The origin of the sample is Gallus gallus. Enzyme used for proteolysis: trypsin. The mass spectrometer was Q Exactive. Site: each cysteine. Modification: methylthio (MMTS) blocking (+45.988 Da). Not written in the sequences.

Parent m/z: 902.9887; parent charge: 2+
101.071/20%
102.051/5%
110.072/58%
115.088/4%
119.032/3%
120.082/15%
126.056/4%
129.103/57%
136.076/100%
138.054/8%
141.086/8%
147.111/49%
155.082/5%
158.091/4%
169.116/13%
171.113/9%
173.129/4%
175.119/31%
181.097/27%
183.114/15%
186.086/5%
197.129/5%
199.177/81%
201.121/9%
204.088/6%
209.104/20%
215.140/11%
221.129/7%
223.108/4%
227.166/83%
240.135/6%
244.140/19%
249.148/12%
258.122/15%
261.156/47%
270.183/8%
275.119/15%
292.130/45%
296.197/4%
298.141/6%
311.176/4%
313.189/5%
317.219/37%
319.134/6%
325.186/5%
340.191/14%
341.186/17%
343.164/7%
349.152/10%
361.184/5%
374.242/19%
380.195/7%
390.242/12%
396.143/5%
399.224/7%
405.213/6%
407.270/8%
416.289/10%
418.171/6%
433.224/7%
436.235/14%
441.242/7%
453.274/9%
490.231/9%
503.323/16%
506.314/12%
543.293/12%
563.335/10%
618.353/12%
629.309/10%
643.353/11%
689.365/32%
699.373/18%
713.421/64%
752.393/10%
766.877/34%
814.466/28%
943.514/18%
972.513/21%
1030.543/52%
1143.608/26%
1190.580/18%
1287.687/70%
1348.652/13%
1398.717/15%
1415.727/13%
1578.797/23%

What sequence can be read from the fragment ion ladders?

For precursor m/z 902.9887 and charge 2+: neutral mass 1803.963 Da.

y ions read from the C-terminal end; the starting point is water plus a proton (19.018):
y1 147.111: +128.093 = K
y2 261.156: +114.045 = N
y3 374.242: +113.086 = L/I
y ion 713.421: +339.179 = a gap of unknown composition
y ion 814.466: +101.045 = T
y ion 943.514: +129.048 = E
y ion 1030.543: +87.029 = S
y ion 1143.608: +113.065 = L/I
y ion 1415.727: +272.119 = a gap of unknown composition
y ion 1578.797: +163.070 = Y
Gap from the last y ion to MH+: 226.17 = a mass that would fit L/I + L/I

Partial sequence: <gap 226.17>Y<gap 272.119>LSET<gap 339.179>LNK. Read L as L or I.

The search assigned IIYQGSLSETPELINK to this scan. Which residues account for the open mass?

II accounts for the 226.17 gap (calc. 226.168).
QGS accounts for the 272.119 gap (calc. 272.112).
PEL accounts for the 339.179 gap (calc. 339.179).
Total: 1803.962 Da calculated, 1803.963 Da from the precursor.

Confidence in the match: very high, 99%
Annotated peaks: imm. Q 101.071, y1-H2O 129.103, imm. Y 136.076, y1 147.111, a2 199.177, y2 261.156, internal YQG 349.152, y3 374.242, b3 390.242, internal IYQ 405.213, internal PELI 453.274, y13-H2O++ 699.373, y6 713.421, y7 814.466, y8 943.514, y9 1030.543, y10 1143.608, y12 1287.687, y13-NH3 1398.717, y13 1415.727, y14 1578.797